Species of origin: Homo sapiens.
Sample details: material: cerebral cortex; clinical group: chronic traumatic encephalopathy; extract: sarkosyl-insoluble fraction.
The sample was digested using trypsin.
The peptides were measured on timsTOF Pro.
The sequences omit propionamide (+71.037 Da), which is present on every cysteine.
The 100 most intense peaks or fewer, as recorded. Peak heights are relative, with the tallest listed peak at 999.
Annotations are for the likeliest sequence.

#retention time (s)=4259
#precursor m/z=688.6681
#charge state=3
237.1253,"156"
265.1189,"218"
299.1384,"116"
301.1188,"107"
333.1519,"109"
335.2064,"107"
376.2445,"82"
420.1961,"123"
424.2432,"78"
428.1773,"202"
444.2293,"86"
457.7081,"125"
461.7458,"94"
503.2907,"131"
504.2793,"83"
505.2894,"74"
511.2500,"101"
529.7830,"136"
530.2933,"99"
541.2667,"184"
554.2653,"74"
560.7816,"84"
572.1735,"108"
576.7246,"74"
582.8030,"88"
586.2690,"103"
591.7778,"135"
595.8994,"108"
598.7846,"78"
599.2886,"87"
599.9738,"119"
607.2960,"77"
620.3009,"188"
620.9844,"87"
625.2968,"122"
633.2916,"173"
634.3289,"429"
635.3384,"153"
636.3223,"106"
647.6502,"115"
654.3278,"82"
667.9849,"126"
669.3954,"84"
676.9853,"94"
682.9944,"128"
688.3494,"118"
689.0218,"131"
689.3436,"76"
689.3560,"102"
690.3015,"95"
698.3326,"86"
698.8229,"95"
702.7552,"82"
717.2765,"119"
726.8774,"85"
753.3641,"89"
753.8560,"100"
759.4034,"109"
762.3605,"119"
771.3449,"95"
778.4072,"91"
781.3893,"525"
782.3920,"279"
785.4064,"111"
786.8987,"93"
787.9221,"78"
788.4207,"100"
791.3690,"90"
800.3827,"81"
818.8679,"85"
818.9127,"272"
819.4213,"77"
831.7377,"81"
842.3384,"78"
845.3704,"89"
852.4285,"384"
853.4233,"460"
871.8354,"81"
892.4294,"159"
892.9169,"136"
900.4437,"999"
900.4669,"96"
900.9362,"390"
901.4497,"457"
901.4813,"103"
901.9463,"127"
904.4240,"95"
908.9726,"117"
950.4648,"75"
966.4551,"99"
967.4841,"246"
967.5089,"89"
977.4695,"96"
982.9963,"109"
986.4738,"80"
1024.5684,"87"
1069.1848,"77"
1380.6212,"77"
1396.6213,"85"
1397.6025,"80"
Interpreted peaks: y15^2+ = 900.4437; y6 = 781.3893; y5 = 634.3289; y7 = 852.4285; y6 13C = 782.3920; y14^2+ = 818.9127; b8 = 967.4841; b2 = 265.1189; b3 = 428.1773; b4 = 541.2667; b11-H2O^2+ = 633.2916; a2 = 237.1253; y4 = 503.2907; precursor-NH3^3+ = 682.9944; y13^2+ = 762.3605; y13-NH3^2+ = 753.8560; y8 = 966.4551; y13-H2O^2+ = 753.3641; y12^2+ = 698.3326; y14^2+ 13C = 819.4213; b8-NH3 = 950.4648
Likeliest peptide: TYYLKPSNMNAFMENLK (99%)
Modifications: none; Elemental formula: C93H142N22O27S2; Calculated monoisotopic mass: 2062.9856 Da; Intensity explained: 36%; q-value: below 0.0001; Protein's organism: Homo sapiens; Measured neutral mass: 2062.982 Da